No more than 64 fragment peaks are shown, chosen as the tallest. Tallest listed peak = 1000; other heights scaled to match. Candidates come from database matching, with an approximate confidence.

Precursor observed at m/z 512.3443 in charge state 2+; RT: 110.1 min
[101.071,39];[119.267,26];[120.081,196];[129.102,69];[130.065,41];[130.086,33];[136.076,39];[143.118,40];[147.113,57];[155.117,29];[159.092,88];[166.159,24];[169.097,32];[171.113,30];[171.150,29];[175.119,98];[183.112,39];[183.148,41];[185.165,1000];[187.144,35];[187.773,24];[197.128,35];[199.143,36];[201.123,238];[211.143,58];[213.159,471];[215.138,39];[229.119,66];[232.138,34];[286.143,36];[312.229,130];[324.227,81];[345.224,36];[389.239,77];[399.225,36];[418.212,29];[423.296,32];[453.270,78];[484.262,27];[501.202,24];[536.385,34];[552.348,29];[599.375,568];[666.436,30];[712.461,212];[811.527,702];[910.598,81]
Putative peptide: LVVLPLLEK
P(correct): 99%
Next best: none close
PTMs: none
Calculated monoisotopic mass: 1022.6740 Da
Mass error: +0.1 ppm
Cleavages seen: 6 of 8
Stretches of unproven order: P5-L6, L7-E8
Assignments: 129.102 y1-18, 130.086 y1-17, 147.113 y1, 171.150 VV-28 internal, 183.148 LP-28 internal, 185.165 a2, 199.143 VV internal, 211.143 LP internal, 213.159 b2, 312.229 b3, 324.227 LPL internal, 389.239 y3, 423.296 VLPL internal, 453.270 PLLE internal, 599.375 y5, 712.461 y6, 811.527 y7, 910.598 y8

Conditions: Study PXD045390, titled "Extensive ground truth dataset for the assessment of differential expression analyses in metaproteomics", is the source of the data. FASP (pure cultures, matrix 1) or S-Trap (matrices 2, 3) lysis and tryptic digestion, C18 desalting; peptides mixed at defined ratios; 1 µg on 75 cm C18 nanoLC, 140 min gradient, Orbitrap Exploris 480 DDA top15. The protease here was trypsin. Spectra were acquired by HCD fragmentation; the instrument was Orbitrap Exploris 480.